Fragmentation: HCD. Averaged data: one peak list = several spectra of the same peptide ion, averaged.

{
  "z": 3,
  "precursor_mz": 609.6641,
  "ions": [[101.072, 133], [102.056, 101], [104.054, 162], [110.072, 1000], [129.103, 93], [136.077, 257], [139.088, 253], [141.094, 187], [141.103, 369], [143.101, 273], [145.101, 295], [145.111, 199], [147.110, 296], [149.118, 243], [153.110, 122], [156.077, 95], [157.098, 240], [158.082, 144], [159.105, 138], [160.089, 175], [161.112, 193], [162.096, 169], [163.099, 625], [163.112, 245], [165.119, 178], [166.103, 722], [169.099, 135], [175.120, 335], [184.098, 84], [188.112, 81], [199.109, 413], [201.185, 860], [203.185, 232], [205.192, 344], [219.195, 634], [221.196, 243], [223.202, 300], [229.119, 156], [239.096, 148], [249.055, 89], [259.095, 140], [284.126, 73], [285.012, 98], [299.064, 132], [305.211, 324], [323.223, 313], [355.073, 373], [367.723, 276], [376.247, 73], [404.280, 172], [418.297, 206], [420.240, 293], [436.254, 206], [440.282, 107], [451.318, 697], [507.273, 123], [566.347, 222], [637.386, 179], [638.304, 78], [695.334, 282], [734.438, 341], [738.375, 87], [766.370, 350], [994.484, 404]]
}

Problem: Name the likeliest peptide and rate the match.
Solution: [iTRAQ8plex]-DSMGAIDVPADK[iTRAQ8plex], confident, 99%

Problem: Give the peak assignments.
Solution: y1 = 451.318, y2 = 566.347, y3 = 637.386, y4 = 734.438, y4^2 = 367.723, b1 = 420.240, b2 = 507.273, b4 = 695.334, b5 = 766.370, b7 = 994.484, a5 = 738.375, PAD internal = 284.126, imm M = 104.054, tag ion = 305.211

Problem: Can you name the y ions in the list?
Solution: y1, y2, y3 and y4.